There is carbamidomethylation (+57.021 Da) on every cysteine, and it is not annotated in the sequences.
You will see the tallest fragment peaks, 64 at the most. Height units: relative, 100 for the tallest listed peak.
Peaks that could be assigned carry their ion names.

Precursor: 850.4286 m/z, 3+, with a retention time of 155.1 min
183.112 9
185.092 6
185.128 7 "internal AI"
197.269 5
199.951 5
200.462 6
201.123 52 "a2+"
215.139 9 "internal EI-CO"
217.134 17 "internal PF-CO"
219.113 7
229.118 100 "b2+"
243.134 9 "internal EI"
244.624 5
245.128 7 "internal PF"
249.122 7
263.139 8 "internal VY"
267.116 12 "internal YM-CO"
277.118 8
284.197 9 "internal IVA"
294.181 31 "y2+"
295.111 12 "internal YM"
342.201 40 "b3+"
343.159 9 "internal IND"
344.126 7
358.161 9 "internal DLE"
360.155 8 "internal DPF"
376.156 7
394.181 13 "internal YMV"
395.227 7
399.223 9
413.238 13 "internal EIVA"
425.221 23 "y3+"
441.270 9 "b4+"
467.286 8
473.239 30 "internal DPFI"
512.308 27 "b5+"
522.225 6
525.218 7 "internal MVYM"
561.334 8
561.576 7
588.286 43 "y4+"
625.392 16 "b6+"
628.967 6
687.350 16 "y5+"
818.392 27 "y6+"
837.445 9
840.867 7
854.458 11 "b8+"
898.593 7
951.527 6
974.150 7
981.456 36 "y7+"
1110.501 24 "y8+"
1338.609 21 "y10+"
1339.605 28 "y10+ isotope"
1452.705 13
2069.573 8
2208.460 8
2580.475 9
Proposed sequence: VEIVAINDPFIDLEYMVYMFK [firm]
Molecular formula: C121H181N23O33S2; Precursor mass error: +0.2 ppm; Intensity explained: 78%; Bond coverage: 14 of 20; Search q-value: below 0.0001; Observed mass: 2548.264 Da

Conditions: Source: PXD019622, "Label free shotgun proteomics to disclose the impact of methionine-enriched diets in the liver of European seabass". The sample was obtained from Dicentrarchus labrax. Recorded for this sample: material: liver; time: 85 days of feeding. Digestion of the proteins employed trypsin. Spectra were acquired on Q Exactive.